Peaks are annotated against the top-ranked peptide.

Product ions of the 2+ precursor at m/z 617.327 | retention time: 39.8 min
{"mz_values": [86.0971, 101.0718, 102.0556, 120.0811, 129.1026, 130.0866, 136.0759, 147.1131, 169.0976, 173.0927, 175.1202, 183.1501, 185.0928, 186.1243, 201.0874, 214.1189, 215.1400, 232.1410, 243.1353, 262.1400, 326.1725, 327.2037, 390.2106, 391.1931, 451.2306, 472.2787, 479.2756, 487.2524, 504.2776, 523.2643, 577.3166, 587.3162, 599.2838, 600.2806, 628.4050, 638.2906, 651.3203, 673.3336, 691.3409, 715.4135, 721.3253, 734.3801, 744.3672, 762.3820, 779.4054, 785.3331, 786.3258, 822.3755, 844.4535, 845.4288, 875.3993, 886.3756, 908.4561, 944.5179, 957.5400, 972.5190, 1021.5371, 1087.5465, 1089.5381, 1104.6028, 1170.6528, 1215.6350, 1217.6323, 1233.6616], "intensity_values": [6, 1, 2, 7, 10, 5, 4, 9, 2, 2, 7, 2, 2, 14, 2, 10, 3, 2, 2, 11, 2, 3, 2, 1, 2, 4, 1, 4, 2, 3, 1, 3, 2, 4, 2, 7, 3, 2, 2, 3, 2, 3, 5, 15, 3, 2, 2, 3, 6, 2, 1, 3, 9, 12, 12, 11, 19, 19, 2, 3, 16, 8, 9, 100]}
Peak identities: y1 at 147.11, y2 at 262.14, y4 at 472.28, y9 at 1104.60, b2 at 243.14, b5 at 691.34, b6 at 762.38, b8 at 972.52, b9 at 1087.55, y1-H2O at 129.10, y1-NH3 at 130.09, b5-H2O at 673.33, b6-H2O at 744.37, a1 at 102.06, a2 at 215.14, a8 at 944.52, int(PID) at 326.17, imm(L/I) at 86.10, imm(Y) at 136.08
Top candidate: ELYREAPIDK
Match confidence: confident
Close rivals: none
Formula: C55H88N14O18
Calculated monoisotopic mass: 1232.6401 Da
Share of listed intensity explained: 30%
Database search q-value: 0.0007
Neutral mass: 1232.639 Da
Order not shown by the fragments: Y3-E5, P7-I8
Probably mixed in: NVIEKM(ox)LTDR/2 at m/z 617.83, with y1 at 175.12, b2 at 214.12, b3 at 327.20, y3 at 391.19, y4 at 504.28, y5 at 651.32, y7 at 908.46, y8 at 1021.54

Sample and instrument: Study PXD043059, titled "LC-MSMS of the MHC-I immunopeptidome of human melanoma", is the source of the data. Taxonomy: Homo sapiens. Sample details: extract: MHC class I immunoprecipitated peptides. The peptides were measured without protease digestion. The spectra were recorded on orbitrap.